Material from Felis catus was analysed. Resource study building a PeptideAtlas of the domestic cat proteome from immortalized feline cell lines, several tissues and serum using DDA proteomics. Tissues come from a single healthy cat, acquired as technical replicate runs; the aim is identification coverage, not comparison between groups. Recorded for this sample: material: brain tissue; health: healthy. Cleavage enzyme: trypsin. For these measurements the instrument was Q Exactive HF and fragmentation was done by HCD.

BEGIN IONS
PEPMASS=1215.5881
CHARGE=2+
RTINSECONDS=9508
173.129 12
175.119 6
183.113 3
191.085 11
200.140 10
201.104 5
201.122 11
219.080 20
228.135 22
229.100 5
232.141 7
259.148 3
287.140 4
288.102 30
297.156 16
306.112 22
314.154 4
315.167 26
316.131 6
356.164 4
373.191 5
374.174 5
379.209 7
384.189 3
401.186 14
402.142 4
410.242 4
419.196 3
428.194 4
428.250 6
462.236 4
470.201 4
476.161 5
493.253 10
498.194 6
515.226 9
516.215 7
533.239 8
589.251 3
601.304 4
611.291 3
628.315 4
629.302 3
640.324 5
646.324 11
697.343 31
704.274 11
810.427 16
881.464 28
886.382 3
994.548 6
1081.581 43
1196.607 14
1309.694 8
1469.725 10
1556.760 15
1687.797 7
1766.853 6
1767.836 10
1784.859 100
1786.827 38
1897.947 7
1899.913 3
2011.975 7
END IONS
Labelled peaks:
y1: 175.119
y2: 232.141
y3: 379.209
y4: 493.253
y5: 640.324
y6: 697.343
y7: 810.427
y8: 881.464
y9: 994.548
y10: 1081.581
y11: 1196.607
y12: 1309.694
y13: 1469.725
y14: 1556.760
y15: 1687.797
y16: 1784.859
y17: 1897.947
y18: 2011.975
b2: 219.080
b3: 306.112
b4: 419.196
b5: 533.239
b6: 646.324
y16-H2O: 1766.853
y16-NH3: 1767.836
b3-H2O: 288.102
b4-H2O: 401.186
b5-H2O: 515.226
b5-NH3: 516.215
b6-H2O: 628.315
b6-NH3: 629.302
a2: 191.085
int SI-CO: 173.129
int SI-H2O: 183.113
int IN-CO: 200.140
int SI: 201.122
int IN: 228.135
int PM: 229.100
int SIN-H2O: 297.156
int SIN: 315.167
int PMS: 316.131
int SINL: 428.250
int PMSC(cam): 476.161
int PMSC(cam)L: 589.251
int PMSC(cam)LD: 704.274
Candidate: SMSINLPMSC(cam)LDSIALGFNFGR, probability 99%
PTMs: carbamidomethylation on C10 | Chemical formula: C105H168N28O32S3 | Error: +3.1 ppm | Backbone bonds with an ion: 20 of 21 | Protein match: Microtubule-associated protein (MAP2, A0ABI7YUH5) | Species: Felis catus | Observed mass: 2429.162 Da | Order taken from the database: S1-M2